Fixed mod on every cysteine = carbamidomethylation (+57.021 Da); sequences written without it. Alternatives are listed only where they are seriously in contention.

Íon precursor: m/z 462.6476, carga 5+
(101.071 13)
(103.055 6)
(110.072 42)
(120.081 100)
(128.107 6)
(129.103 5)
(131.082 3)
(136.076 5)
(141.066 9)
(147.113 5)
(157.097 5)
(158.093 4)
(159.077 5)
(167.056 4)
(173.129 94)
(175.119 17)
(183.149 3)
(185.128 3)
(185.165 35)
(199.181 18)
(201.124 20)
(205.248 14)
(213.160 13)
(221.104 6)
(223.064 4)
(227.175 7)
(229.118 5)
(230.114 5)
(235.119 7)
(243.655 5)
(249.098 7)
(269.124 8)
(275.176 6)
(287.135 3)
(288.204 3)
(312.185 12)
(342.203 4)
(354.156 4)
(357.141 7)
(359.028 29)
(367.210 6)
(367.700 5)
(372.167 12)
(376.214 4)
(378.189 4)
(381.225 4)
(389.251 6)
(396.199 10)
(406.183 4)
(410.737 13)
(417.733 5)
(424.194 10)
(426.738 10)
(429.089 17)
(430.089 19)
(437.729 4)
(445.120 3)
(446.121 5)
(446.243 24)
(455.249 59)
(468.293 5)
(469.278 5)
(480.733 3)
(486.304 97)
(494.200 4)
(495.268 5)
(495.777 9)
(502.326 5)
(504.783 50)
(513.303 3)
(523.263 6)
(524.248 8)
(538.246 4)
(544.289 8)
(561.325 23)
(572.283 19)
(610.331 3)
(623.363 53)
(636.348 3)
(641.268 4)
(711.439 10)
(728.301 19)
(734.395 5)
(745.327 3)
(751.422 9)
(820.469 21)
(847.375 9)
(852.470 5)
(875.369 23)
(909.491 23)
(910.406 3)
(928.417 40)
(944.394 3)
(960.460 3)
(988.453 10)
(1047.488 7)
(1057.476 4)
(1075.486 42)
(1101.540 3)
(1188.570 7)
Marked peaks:
175.12 y1
288.20 y2
389.25 y3
486.30 y4
243.66 y4^2+
623.36 y5
312.19 y5^2+
751.42 y6
376.21 y6^2+
852.47 y7
426.74 y7^2+
909.49 y8
455.25 y8^2+
504.78 y9^2+
561.33 y10^2+
201.12 b2
572.28 b5
928.42 b9
1075.49 b10
538.25 b10^2+
1188.57 b11
158.09 y1-17
468.29 y4-18
469.28 y4-17
734.40 y6-17
367.21 y6-18^2+
367.70 y6-17^2+
417.73 y7-18^2+
446.24 y8-18^2+
495.78 y9-18^2+
910.41 b9-18
1057.48 b10-18
173.13 a2
544.29 a5
1047.49 a10
129.10 internal-VG-28
131.08 internal-GT-28
141.07 internal-GT-18
157.10 internal-VG
159.08 internal-GT
185.17 internal-LV-28
199.18 internal-IL-28
213.16 internal-LV
227.18 internal-IL
230.11 internal-TQ
235.12 internal-HP
269.12 internal-GTQ-18
287.14 internal-GTQ
354.16 internal-SFH-18
357.14 internal-PSGD
372.17 internal-SFH
424.19 internal-GTQH
101.07 Q immonium
110.07 H immonium
120.08 F immonium
Proposed peptide: SISFHPSGDFILVGTQHPTLR
P(correct): 99%
Precursor error: +2.2 ppm
Explained intensity: 75%
Bonds covered: 14 of 20
Protein: Cleavage stimulation factor subunit 1 (CSTF1, Q05048)
Protein positions: 222-242
Measured neutral mass: 2308.202 Da

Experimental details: Origin (species): Homo sapiens. Experimental condition: strain: HEK293; material: cells; method: SILAC labelling; fraction: 03. enzyme=trypsin. Precursor fragmentation: HCD.